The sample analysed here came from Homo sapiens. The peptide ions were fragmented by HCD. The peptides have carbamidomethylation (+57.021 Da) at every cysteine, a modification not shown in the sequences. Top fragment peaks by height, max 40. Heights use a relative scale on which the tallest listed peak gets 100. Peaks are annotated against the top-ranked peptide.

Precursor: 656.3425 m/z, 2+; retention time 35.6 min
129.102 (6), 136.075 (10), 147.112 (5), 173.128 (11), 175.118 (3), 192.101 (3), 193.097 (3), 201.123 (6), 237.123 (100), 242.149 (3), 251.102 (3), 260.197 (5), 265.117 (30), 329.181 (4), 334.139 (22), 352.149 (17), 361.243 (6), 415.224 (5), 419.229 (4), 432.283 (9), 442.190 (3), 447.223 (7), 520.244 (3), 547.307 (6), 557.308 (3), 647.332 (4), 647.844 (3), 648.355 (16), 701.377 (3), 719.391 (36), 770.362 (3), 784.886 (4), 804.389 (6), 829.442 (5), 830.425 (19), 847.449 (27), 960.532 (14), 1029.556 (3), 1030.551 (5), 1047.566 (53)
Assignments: 147.112 [y1]; 260.197 [y2]; 361.243 [y3]; 432.283 [y4]; 547.307 [y5]; 648.355 [y6]; 719.391 [y7]; 847.449 [y8]; 960.532 [y9]; 1047.566 [y10]; 265.117 [b2]; 352.149 [b3]; 129.102 [y1-H2O]; 701.377 [y7-H2O]; 829.442 [y8-H2O]; 830.425 [y8-NH3]; 415.224 [y8-H2O++]; 1029.556 [y10-H2O]; 334.139 [b3-H2O]; 447.223 [b4-H2O]; 237.123 [a2]; 647.332 [parent-H2O++]; 173.128 [int. SL-CO]; 201.123 [int. SL]; 242.149 [int. LQ]; 251.102 [int. YS]; 329.181 [int. SLQ]; 136.075 [imm Y]
Best match: TYSLQATDATLK
Posterior probability: 99%
Formula: C57H94N14O21 | Intensity explained: 91% | Source protein: Tetratricopeptide repeat protein 7A (TTC7A, Q9ULT0) | Residues: 496-507 | Organism: Homo sapiens | Observed mass: 1310.670 Da